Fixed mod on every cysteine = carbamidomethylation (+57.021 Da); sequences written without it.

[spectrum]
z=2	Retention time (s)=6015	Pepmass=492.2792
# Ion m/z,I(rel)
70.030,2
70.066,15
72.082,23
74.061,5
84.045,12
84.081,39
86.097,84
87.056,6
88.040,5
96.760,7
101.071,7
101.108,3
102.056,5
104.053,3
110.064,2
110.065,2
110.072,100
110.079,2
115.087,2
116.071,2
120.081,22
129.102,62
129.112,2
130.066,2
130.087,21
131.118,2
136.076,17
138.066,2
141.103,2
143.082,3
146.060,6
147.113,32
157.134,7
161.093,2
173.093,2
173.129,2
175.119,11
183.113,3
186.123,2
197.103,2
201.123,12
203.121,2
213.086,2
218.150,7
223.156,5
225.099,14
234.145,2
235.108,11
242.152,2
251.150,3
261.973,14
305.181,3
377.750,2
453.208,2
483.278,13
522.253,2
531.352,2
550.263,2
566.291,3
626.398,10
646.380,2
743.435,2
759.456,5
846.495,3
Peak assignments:
- 147.113: y1 +K
- 218.150: y2 +A
- 305.181: y3 +S
- 531.352: y5 +LL
- 646.380: y6 +D
- 759.456: y7 +L
- 846.495: y8 +S
- 225.099: b2 +HS
- 453.208: b4 +LD
- 566.291: b5 +L
- 129.102: y1-18
- 130.087: y1-17
- 201.123: y2-17
- 197.103: a2
- 483.278: parent-18^2+
- 84.081: K-17 immonium
- 86.097: L/I immonium
- 88.040: D immonium
- 101.108: K immonium
- 110.072: H immonium
Putative peptide: HSLDLLSAK (prob. 99%)
Formula: C43H74N12O14
Theoretical neutral mass: 982.5447 Da
Bond coverage: 8 of 8
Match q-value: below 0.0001
Protein: 26S proteasome regulatory subunit RPN3 (TRIADDRAFT_53909, B3RMD4)
Position in protein: 166-174
Measured neutral mass: 982.544 Da
Order not shown by the fragments: none

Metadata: Taxon: Trichoplax sp. H2. Proteins were proteolysed with trypsin. Mass spectrometer: Q Exactive. Fragmentation method: HCD.